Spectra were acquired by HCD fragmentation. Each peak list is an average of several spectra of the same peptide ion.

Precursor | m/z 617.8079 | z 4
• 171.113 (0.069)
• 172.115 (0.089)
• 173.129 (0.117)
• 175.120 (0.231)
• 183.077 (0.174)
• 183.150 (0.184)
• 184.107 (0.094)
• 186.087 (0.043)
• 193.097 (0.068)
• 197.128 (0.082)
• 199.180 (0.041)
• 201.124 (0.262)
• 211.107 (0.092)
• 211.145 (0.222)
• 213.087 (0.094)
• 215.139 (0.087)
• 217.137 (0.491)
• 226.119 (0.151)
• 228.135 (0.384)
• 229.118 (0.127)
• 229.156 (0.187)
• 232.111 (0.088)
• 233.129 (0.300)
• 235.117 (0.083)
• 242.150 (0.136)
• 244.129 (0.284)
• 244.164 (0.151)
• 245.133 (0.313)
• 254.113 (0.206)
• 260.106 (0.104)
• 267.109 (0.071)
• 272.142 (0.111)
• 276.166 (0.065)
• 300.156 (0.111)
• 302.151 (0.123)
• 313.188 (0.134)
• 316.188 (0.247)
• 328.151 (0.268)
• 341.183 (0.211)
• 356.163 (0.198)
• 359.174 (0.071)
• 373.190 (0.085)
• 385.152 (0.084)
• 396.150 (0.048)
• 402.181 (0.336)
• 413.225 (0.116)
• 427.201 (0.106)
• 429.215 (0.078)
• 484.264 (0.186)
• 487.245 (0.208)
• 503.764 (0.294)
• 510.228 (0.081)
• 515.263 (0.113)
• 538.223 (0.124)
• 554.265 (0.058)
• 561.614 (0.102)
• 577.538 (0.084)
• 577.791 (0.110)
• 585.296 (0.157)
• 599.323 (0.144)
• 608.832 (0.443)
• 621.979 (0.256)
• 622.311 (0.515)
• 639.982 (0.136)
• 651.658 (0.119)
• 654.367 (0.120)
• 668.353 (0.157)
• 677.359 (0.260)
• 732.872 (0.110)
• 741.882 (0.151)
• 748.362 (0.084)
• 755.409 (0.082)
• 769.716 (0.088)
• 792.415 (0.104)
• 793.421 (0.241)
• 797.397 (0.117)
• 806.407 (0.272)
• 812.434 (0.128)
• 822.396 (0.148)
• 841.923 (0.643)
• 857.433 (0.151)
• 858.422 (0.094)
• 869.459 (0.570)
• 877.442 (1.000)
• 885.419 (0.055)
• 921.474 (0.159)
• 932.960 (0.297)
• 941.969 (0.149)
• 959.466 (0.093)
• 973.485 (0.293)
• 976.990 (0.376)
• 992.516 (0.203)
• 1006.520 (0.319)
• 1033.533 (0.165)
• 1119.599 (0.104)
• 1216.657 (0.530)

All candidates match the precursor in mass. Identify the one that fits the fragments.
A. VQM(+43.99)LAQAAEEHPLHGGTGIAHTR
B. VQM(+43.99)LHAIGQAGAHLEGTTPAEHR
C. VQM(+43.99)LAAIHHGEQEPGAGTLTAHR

Answer: A, VQM(+43.99)LAQAAEEHPLHGGTGIAHTR. How many b and y ions match? 24 for A, 5 for B and 10 for C.

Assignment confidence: high
Annotated peaks: {"175.120": "y1", "276.166": "y2", "413.225": "y3", "484.264": "y4", "654.367": "y6", "755.409": "y7", "812.434": "y8", "869.459": "y9", "1006.520": "y10", "503.764": "y10²⁺", "1119.599": "y11", "1216.657": "y12", "608.832": "y12²⁺", "677.359": "y13²⁺", "741.882": "y14²⁺", "806.407": "y15²⁺", "841.923": "y16²⁺", "561.614": "y16³⁺", "877.442": "y17²⁺", "585.296": "y17³⁺", "976.990": "y19²⁺", "651.658": "y19³⁺", "1033.533": "y20²⁺", "228.135": "b2", "668.353": "y13-H2O²⁺", "732.872": "y14-H2O²⁺", "797.397": "y15-H2O²⁺", "932.960": "y18-NH3²⁺", "211.107": "b2-NH3", "385.152": "b3-H2O", "171.113": "int GI", "183.150": "int PL-CO", "211.145": "int PL", "235.117": "int HP", "242.150": "int GIA", "267.109": "int EH", "313.188": "int LAQ", "396.150": "int EEH"}